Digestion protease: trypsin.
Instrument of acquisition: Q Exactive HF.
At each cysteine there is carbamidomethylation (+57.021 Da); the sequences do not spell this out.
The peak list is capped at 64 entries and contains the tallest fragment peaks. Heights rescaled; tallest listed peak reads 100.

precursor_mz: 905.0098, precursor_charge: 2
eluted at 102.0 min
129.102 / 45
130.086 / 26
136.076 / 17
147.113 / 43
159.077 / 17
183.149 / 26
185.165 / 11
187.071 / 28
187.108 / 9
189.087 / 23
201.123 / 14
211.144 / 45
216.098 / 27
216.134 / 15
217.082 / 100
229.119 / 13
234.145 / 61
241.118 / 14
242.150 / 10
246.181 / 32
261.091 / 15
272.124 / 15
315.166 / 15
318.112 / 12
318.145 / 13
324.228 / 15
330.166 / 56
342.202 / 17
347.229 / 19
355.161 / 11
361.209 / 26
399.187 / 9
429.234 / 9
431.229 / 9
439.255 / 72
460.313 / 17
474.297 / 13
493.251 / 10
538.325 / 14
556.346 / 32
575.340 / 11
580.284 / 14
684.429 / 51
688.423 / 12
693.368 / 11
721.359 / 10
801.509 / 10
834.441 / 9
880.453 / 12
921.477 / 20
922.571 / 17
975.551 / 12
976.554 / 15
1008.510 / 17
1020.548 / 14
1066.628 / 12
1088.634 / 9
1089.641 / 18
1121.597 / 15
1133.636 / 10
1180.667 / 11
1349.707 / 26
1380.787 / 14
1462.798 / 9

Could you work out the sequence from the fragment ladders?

The neutral mass calculated from the precursor m/z 905.0098 and charge 2+ is 1808.005 Da.

y series, C-terminal residue first, counted from water plus a proton (19.018):
y1 147.113: +128.095 = K
y2 234.145: +87.032 = S
y3 347.229: +113.084 = L/I
y4 460.313: +113.084 = L/I
y5 575.340: +115.027 = D
y6 688.423: +113.083 = L/I
y7 801.509: +113.086 = L/I
y9 1066.628: +265.119 = a gap, perhaps H + Q
y10 1180.667: +114.039 = N
y12 1380.787: +200.120 = a gap, perhaps L/I + S, or T + V
From the last y ion up to MH+: 428.23 = an open gap

b ions in order from the N-terminus, measured from a proton (1.007):
b2 217.082: +216.075 = a gap, perhaps D + T, or E + S
b3 330.166: +113.084 = L/I
b4 429.234: +99.068 = V
b ion 880.453: +451.219 = an open gap
b ion 1008.510: +128.057 = Q
b ion 1121.597: +113.087 = L/I
b ion 1349.707: +228.110 = a gap, perhaps D + L/I, or E + V, or M + P
b ion 1462.798: +113.091 = L/I
From the end of the b ladder to the whole peptide (MH+, less water): 328.20 = an open gap

The complement of y 1066.628 lies 137.06 from b 880.453: H

These singly charged ions give only part of the sequence: [216.075]LV[200.120]NHQLLDLLSK. L stands for leucine or isoleucine, which have the same mass.

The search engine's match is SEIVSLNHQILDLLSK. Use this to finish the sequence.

SE accounts for the 216.075 gap (calc. 216.075).
SL accounts for the 200.120 gap (calc. 200.116).
Total: 1808.004 Da calculated, 1808.005 Da from the precursor.

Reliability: 99%
Matched peaks:
129.10 y1-H2O
130.09 y1-NH3
147.11 y1
189.09 a2
216.13 y2-H2O
217.08 b2
234.15 y2
315.17 internal SLN
330.17 b3
342.20 internal EIV
347.23 y3
429.23 b4
460.31 y4
493.25 internal LNHQ
575.34 y5
688.42 y6
801.51 y7
880.45 b8
1008.51 b9
1066.63 y9
1121.60 b10
1180.67 y10
1349.71 b12
1380.79 y12
1462.80 b13